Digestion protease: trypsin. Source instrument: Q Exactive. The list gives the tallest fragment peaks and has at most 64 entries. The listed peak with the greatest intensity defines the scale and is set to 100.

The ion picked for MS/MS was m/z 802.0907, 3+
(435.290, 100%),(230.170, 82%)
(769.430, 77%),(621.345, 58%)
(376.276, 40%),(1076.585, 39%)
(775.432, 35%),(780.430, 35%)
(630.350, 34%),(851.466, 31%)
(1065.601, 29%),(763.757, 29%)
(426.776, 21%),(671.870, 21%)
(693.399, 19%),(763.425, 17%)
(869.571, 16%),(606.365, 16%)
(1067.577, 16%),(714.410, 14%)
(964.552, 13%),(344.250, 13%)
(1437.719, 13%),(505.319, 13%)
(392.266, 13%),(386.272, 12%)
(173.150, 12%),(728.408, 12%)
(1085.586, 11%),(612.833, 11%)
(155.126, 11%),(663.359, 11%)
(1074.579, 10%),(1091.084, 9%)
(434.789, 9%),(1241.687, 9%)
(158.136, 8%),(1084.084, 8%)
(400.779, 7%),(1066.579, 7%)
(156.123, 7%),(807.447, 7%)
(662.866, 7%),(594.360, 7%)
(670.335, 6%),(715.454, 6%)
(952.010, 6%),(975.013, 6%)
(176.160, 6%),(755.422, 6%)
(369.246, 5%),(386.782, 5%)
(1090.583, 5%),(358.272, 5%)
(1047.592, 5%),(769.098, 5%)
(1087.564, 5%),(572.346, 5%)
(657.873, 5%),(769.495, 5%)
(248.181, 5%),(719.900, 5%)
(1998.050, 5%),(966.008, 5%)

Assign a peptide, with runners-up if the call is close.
{"[TMT6plex]-RK[TMT6plex]GS[Phospho]PC[Carbamidomethyl]DTLASSTEK[TMT6plex]": 0.99}

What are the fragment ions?
376.28 (y1), 505.32 (y2), 606.37 (y3), 693.40 (y4), 780.43 (y5), 851.47 (y6), 964.55 (y7), 1065.60 (y8), 1437.72 (y11), 386.27 (b1), 400.78 (b3^2+), 670.34 (b7^2+), 392.27 (b3-NH3^2+), 869.57 (b4-H3PO4), 435.29 (b4-H3PO4^2+), 1241.69 (b7-H3PO4), 621.35 (b7-H3PO4^2+), 671.87 (b8-H3PO4^2+), 728.41 (b9-H3PO4^2+), 807.45 (b11-H3PO4^2+), 966.01 (b14-H3PO4^2+), 769.43 (precursor-H3PO4^3+), 230.17 (cleaved tag)

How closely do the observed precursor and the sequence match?
Theoretical m/z = 802.0885, thus error = +2.7 ppm.

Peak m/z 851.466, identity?
The peak at m/z 851.466 is y6: the last 6 residues (ASSTEK), charge 1+.

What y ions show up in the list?
y1, y2, y3, y4, y5, y6, y7, y8 and y11.

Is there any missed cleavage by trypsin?
The missed-cleavage count is 2, with no cut after R1 and K2.